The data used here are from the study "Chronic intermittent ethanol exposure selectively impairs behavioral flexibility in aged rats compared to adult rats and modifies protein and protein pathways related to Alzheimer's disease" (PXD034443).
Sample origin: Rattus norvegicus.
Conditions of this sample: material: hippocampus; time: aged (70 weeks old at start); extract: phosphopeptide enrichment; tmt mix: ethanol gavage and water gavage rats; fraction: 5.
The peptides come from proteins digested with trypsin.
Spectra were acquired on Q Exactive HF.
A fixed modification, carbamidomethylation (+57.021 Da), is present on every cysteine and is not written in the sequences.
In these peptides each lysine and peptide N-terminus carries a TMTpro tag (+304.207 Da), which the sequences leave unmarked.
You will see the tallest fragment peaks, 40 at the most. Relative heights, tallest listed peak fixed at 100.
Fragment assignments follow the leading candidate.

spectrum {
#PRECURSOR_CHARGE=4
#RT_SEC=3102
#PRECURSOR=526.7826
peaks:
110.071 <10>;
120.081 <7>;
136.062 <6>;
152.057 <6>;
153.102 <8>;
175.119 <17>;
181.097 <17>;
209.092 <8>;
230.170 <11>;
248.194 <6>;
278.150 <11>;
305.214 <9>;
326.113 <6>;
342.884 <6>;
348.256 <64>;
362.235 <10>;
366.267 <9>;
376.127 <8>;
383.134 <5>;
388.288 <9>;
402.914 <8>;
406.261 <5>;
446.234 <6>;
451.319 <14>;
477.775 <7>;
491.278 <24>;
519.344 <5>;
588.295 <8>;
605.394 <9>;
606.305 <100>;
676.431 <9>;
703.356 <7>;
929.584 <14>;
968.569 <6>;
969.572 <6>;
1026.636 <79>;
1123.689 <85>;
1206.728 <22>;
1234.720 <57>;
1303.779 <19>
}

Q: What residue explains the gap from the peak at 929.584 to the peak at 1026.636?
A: For a gap of 97.052, the match is proline (P), with residue mass 97.053.

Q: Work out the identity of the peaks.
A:
tag ion 305.214
y6 3+ 342.884
b1 362.235
int(PPT(ph)) 376.127
y1 451.319
b2 491.278
b3-H2O 588.295
b3 606.305
y3 676.431
b4 703.356
y5 929.584
y6 1026.636
y7 1123.689
y8-H3PO4 1206.728
y9-H3PO4 1303.779

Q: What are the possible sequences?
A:
1) GEDPPT(ph)PPPRPQK (99%)